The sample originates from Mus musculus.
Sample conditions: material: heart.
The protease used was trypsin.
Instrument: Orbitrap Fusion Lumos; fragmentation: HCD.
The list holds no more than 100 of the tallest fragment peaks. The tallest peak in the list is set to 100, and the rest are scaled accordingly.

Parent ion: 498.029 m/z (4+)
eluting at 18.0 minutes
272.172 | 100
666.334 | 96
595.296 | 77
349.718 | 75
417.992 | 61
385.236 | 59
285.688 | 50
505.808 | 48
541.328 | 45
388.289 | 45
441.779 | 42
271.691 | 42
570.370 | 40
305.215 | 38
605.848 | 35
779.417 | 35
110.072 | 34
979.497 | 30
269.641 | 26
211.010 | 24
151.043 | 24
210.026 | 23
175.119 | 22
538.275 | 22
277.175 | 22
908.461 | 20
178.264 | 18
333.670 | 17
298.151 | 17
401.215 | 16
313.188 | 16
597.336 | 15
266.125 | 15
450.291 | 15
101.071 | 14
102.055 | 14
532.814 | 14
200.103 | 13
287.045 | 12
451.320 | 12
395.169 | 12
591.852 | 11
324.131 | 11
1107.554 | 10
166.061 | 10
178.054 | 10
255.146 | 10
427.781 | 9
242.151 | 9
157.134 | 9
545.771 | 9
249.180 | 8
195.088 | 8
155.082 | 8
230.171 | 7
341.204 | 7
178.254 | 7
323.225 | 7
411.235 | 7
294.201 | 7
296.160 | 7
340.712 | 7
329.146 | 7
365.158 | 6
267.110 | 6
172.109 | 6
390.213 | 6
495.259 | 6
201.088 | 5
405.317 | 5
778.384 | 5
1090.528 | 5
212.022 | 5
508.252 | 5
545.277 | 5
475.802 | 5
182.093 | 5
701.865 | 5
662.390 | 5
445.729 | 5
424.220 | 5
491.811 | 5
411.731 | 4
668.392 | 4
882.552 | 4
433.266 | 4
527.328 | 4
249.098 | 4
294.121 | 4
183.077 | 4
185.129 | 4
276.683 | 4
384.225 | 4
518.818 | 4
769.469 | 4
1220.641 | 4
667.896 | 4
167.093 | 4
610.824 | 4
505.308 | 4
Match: [+304.2071]-KHQALQAEIAGHEPR
Certainty: 80%
Other possibilities: K[+304.2071]HQALQAEIAGHEPR (confidence 20%)
Protein: Spectrin alpha chain, non-erythrocytic 1 (Sptan1, P16546)
Fragment annotation (first sequence):
  101.071 Q immonium
  102.055 E immonium
  110.072 H immonium
  157.134 internal-AL-CO
  167.093 internal-GH-CO
  172.109 internal-QA-CO
  175.119 y1
  183.077 internal-AE-H2O
  185.129 internal-AL
  195.088 internal-GH
  200.103 internal-QA
  201.088 internal-AE
  242.151 internal-LQ
  249.098 internal-HE-H2O
  255.146 y2-NH3
  266.125 internal-HQ
  267.110 internal-HE
  269.641 y4²⁺
  272.172 y2
  276.683 b2-H2O²⁺
  277.175 b2-NH3²⁺
  285.688 b2²⁺
  298.151 y5²⁺
  305.215 intact tag
  313.188 internal-QAL
  324.131 internal-GHE
  329.146 internal-QAE
  333.670 y6²⁺
  340.712 b3-H2O²⁺
  341.204 b3-NH3²⁺
  349.718 b3²⁺
  384.225 internal-ALQA
  385.236 b4²⁺
  390.213 y7²⁺
  395.169 internal-AGHE
  401.215 y3
  405.317 a1
  433.266 b5-NH3²⁺
  441.779 b5²⁺
  445.729 y8-H2O²⁺
  505.808 b6²⁺
  532.814 b7-NH3²⁺
  538.275 y4
  541.328 b7²⁺
  545.277 y10-H2O²⁺
  545.771 y10-NH3²⁺
  570.370 b2
  595.296 y5
  597.336 b8-NH3²⁺
  605.848 b8²⁺
  610.824 y11²⁺
  662.390 b9²⁺
  666.334 y6
  701.865 y13-NH3²⁺
  769.469 b4
  779.417 y7
  882.552 b5
  908.461 y8
  979.497 y9
  1090.528 y10-NH3
  1107.554 y10
  1220.641 y11